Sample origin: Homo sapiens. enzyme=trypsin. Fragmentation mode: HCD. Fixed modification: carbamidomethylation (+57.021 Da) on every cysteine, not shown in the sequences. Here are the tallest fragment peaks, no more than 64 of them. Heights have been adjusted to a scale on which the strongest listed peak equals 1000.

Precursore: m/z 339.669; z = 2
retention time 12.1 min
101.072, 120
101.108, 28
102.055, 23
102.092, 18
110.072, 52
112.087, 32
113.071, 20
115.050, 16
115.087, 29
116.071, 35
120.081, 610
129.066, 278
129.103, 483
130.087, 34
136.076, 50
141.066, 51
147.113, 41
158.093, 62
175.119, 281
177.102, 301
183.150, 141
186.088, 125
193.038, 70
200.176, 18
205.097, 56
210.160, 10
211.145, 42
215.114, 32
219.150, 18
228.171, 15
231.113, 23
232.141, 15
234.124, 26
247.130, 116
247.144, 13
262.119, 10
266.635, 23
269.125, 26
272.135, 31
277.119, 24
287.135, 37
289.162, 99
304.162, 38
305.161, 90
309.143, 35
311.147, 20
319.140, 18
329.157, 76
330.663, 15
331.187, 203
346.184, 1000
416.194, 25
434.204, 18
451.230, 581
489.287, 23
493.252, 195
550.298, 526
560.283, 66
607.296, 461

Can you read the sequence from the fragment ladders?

Converting the precursor at m/z 339.669 (2+) to neutral mass gives 677.323 Da.

The y ions, taken from the C-terminus, build up from water plus a proton (19.018):
y1 175.119: +156.101 = R
y2 232.141: +57.022 = G
y3 289.162: +57.021 = G
y4 346.184: +57.022 = G
y5 493.252: +147.068 = F
y? 607.296: +114.044 = maybe N, or G + G
Last y -> MH+ (whole peptide): 71.03 = A

We read the b series from the N-terminus, starting from a proton (1.007):
b? 129.066: +128.059 = possibly Q, or A + G
b? 186.088: +57.022 = G

From b 129.066, y 607.296 and the neutral mass: 57.02 = G

The peptide comes out as AGGFGGGR, calculated mass 677.325 Da.

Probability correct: 0.99
Fragment matches: [(175.119, "y1"), (232.141, "y2"), (289.162, "y3"), (346.184, "y4"), (493.252, "y5"), (247.130, "y5^2+"), (607.296, "y7"), (129.066, "b2"), (186.088, "b3"), (215.114, "y2-NH3"), (272.135, "y3-NH3"), (329.157, "y4-NH3"), (101.072, "a2"), (158.093, "a3"), (330.663, "precursor-H2O^2+"), (115.050, "int GG"), (177.102, "int GF-CO"), (205.097, "int GF"), (262.119, "int GGF"), (319.140, "int GGFG"), (112.087, "immonium R-NH3"), (120.081, "immonium F")]